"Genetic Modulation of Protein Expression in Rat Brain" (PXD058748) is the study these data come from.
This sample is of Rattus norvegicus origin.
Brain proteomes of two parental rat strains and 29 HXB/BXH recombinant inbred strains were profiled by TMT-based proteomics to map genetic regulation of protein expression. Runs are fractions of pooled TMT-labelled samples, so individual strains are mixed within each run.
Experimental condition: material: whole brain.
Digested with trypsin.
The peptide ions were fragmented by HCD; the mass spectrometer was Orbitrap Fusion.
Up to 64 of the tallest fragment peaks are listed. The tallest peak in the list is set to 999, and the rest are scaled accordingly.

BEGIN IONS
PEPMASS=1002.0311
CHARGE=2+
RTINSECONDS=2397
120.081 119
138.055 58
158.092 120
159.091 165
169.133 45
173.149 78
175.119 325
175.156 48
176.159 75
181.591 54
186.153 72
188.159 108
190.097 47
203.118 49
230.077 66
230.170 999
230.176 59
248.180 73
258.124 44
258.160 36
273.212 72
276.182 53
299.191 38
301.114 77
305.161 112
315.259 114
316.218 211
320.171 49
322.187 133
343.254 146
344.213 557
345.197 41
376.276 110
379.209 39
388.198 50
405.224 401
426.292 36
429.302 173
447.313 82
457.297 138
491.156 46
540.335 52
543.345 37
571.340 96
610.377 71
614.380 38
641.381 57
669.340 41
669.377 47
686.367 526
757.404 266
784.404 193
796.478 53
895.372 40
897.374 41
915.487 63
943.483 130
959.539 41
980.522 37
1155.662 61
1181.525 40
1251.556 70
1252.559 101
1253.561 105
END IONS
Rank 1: (tmt)-LM(ox)NEDPVYSVYAK(tmt)
Estimated confidence: 0.85
Competing matches: something unlisted, probability 0.15
PTMs: a TMT 6/10/11-plex tag on the N-terminus, oxidation on M2 and a TMT 6/10/11-plex tag on K13
Elemental formula: C85[13C]8H145N17[15N]2O27S
Precursor error: -0.5 ppm
Protein match: RCG55706 (Stam, A0A0G2K9W6)
Protein positions: 376-388
Species: Rattus norvegicus
Observed mass: 2002.048 Da
What each peak is:
| m/z | ion |
|---|---|
| 230.170 | tag ion |
| 315.259 | a1+ |
| 343.254 | b1+ |
| 376.276 | y1+ |
| 426.292 | b2-CH4SO+ |
| 429.302 | y2-H2O+ |
| 447.313 | y2+ |
| 540.335 | b3-CH4SO+ |
| 610.377 | y3+ |
| 669.377 | b4-CH4SO+ |
| 784.404 | b5-CH4SO+ |
| 796.478 | y5+ |
| 959.539 | y6+ |
| 980.522 | b7-CH4SO+ |
| 1155.662 | y8+ |
Probably co-isolated: (tmt)-NINDAWVC(cam)TNDM(ox)FR (2+), giving y1+ 175.119, y2+ 322.187, b2+ 457.297, b3+ 571.340, b4+ 686.367, b5+ 757.404, b6+ 943.483